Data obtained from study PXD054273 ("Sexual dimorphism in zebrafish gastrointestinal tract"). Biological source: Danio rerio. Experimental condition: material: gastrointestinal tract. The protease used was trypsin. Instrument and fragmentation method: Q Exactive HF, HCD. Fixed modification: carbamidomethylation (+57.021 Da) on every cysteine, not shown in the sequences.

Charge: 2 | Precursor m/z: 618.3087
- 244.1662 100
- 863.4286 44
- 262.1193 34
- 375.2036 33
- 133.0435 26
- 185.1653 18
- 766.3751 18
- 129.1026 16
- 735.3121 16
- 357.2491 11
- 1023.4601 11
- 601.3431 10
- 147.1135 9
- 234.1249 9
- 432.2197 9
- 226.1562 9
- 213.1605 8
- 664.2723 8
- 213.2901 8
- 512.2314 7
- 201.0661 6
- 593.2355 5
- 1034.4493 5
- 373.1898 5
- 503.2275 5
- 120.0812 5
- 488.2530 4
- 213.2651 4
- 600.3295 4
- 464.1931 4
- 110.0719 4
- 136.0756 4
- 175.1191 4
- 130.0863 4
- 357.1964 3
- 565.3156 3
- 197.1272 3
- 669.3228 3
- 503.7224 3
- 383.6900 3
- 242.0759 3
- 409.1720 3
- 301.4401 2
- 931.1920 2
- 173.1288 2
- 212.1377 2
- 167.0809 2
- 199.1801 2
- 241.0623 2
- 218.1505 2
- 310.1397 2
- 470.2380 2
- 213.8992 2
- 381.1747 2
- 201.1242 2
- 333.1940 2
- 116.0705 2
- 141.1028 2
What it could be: {"LVCPPNSSYAK": "confident, 99%"}
Modifications: only the fixed ones; Chemical formula: C54H86N14O17S; Calculated monoisotopic mass: 1234.6016 Da; Bonds covered: 6 of 10; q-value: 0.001; Cleavage: one end was not made by the enzyme; Residues whose order the peaks leave open: L1-V2, N6-Y9
Marked peaks:
ion	m/z
y1-18	129.1026
y1-17	130.0863
C(cam) immonium	133.0435
Y immonium	136.0756
y1	147.1135
a2	185.1653
y2-17	201.1242
b2	213.1605
y2	218.1505
b3	373.1898
y7^2+	383.6900
int SSYA	409.1720
y8^2+	432.2197
y9-18^2+	503.2275
y9-17^2+	503.7224
y9^2+	512.2314
y6	669.3228
y7	766.3751
y8	863.4286
y9	1023.4601